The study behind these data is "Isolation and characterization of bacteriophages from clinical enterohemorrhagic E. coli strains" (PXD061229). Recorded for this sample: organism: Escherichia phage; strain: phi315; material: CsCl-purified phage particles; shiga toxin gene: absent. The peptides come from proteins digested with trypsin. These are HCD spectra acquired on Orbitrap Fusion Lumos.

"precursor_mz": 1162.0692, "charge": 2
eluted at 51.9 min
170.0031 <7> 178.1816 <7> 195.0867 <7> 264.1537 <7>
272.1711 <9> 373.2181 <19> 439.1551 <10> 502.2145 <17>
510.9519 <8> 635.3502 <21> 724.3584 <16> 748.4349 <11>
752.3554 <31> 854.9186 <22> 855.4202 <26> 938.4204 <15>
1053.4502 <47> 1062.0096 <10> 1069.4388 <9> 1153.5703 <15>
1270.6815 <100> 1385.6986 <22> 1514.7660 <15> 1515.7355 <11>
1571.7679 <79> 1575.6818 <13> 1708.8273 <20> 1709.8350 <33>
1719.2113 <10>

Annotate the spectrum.
- 272.17: y2
- 373.22: y3
- 635.35: y5
- 748.43: y6
- 1270.68: y10
- 1385.70: y11
- 1514.77: y12
- 1571.77: y13
- 1708.83: y14
- 854.92: y14++
- 1062.01: y18++
- 502.21: b5
- 752.36: b7
- 938.42: b9
- 1053.45: b10
- 1575.68: b14
- 724.36: a7
- 195.09: HG internal
- 439.16: HGED internal
- 855.42: y14++ iso1
- 1709.84: y14 iso1

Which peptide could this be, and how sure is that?
LSGDELHGEDPYYVLYVTPR - very high, 99%

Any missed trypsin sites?
None were missed.

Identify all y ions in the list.
y2, y3, y5, y6, y10, y11, y12, y13, y14 and y18.

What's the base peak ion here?
The peak at m/z 1270.6815 is y10: the last 10 residues (PYYVLYVTPR), charge 1+.